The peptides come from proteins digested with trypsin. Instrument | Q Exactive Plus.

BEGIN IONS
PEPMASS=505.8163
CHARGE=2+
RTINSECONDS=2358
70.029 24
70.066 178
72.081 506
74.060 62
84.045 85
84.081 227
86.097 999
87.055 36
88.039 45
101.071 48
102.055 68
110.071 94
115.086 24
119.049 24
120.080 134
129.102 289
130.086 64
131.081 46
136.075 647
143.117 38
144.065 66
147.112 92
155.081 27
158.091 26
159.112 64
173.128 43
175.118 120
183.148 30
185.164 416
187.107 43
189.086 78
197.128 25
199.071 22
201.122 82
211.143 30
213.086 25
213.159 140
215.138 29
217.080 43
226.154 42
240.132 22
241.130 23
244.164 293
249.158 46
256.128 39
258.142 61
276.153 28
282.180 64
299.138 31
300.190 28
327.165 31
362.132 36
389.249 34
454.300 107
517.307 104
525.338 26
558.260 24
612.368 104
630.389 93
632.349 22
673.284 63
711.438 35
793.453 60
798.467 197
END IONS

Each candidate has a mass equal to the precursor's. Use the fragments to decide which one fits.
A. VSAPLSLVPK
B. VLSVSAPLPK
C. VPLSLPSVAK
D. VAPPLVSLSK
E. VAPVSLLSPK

VLSVSAPLPK, choice B. Matching b and y ions: 4 for A, 9 for B, 2 for C, 1 for D and 2 for E.

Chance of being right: 0.99
Labelled peaks:
  70.066 immonium P
  72.081 immonium V
  84.081 immonium K-NH3
  86.097 immonium L/I
  129.102 y1-H2O
  130.086 y1-NH3
  147.112 y1
  159.112 SV-CO internal
  173.128 LS-CO internal
  183.148 PL-CO internal
  185.164 a2
  187.107 SV internal
  201.122 LS internal
  211.143 PL internal
  213.159 b2
  226.154 y2-H2O
  240.132 VSA-H2O internal
  244.164 y2
  256.128 SAP internal
  258.142 VSA internal
  282.180 b3-H2O
  300.190 b3
  454.300 y4
  525.338 y5
  612.368 y6
  711.438 y7
  798.467 y8